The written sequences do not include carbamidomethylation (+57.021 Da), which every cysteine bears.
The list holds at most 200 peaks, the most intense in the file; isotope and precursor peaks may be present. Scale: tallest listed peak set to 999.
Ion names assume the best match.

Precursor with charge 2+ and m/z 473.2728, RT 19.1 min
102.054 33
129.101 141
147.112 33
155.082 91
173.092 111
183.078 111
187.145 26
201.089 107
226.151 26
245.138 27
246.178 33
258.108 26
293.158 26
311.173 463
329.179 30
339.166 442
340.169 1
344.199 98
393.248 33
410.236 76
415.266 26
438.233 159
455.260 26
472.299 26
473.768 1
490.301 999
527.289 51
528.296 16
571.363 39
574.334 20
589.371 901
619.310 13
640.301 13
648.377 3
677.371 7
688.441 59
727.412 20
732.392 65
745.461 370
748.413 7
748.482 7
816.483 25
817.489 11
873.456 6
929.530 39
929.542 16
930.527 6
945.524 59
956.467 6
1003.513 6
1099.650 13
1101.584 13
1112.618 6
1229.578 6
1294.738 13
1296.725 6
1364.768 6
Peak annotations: 147.112 -> y(1), 246.178 -> y(2), 393.248 -> y(3), 490.301 -> y(4), 589.371 -> y(5), 688.441 -> y(6), 745.461 -> y(7), 816.483 -> y(8), 201.089 -> b(2), 258.108 -> b(3), 129.101 -> y(1)-18, 183.078 -> b(2)-18, 339.166 -> b(4)-18, 438.233 -> b(5)-18, 102.054 -> a(1), 173.092 -> a(2), 340.169 -> b(4)-18+i, 817.489 -> y(8)+i
ID: EAGVVPFVK
Confidence in the match: very high, 99%
Modified residues: none | Formula: C45H72N10O12 | Error: -2.2 ppm | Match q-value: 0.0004 | Neutral mass: 944.531 Da

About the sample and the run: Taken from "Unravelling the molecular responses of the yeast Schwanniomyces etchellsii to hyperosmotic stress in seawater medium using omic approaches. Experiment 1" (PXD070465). Cells lysed, protein cleaned on 1D SDS-PAGE gel, trypsin digestion; nanoLC C18, 45 min gradient, TripleTOF 6600plus in SWATH mode, spectral library from gel slices. The proteins had been digested by trypsin. Note that the instrument was TripleTOF 6600+.